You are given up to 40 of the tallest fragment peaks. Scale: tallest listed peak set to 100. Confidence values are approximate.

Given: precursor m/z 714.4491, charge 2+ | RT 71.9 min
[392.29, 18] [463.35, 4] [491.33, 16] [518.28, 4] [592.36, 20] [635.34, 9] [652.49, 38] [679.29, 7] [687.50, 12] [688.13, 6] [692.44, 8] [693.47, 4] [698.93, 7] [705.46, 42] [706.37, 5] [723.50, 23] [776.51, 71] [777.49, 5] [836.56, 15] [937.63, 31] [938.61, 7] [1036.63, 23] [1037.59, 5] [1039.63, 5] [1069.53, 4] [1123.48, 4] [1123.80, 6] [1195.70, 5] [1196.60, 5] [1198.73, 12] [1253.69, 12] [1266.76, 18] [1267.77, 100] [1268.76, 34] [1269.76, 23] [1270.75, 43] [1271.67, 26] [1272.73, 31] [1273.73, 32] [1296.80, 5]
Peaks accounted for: {"y6": 652.49, "y7": 723.50, "y8": 836.56, "y9": 937.63, "y10": 1036.63, "b1": 392.29, "b2": 491.33, "b3": 592.36, "b5": 776.51, "b8": 1069.53, "b10": 1253.69, "y6-NH3": 635.34, "b4-H2O": 687.50, "a2": 463.35, "b5 isotope": 777.49, "y9 isotope": 938.61, "y10 isotope": 1037.59}
Candidates:
1. (+304.21)-SVTIAPPVIAR - 99%
Theoretical neutral mass: 1426.8832 Da
Precursor mass error: +0.3 ppm
Explained intensity: 42%
Bonds covered: 7 of 10
Protein's organism: Streptomyces formicae
Observed mass: 1426.884 Da
Order taken from the database: P6-V8, I9-A10

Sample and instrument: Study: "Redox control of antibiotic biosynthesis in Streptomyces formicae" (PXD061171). The analysed material came from Streptomyces formicae. Sample conditions: material: whole-cell biomass; medium: SFM agar; time: 5 days growth. Digestion enzyme: trypsin. Instrument = Orbitrap Eclipse; fragmentation = CID. Fragment m/z values are accurate only to about 0.5.